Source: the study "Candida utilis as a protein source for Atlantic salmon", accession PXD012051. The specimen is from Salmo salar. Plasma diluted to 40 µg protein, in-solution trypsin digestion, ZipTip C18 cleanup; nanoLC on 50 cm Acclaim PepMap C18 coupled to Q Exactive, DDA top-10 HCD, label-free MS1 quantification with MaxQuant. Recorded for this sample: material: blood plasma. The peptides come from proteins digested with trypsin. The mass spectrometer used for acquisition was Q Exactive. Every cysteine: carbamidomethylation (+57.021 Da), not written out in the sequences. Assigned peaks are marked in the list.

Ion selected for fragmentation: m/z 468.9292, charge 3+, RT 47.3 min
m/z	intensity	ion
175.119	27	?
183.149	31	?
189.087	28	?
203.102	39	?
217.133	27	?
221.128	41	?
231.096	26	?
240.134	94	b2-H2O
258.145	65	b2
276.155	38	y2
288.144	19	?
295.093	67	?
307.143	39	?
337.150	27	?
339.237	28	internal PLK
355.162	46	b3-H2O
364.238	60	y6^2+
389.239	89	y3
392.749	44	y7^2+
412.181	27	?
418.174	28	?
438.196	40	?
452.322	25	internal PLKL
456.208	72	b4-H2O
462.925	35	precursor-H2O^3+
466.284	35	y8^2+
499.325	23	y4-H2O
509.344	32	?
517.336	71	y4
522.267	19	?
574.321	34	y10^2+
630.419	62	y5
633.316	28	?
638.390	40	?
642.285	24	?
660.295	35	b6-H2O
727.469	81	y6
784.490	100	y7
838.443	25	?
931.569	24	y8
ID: EKDTFGPLKLEK
Conf.: 0.99
PTMs: none
Molecular formula: C64H105N15O20
Theoretical neutral mass: 1403.7660 Da
From protein: Complement C4 (LOC106573398, A0ABM3EVL7)
Residues: 1579-1590
Species: Salmo salar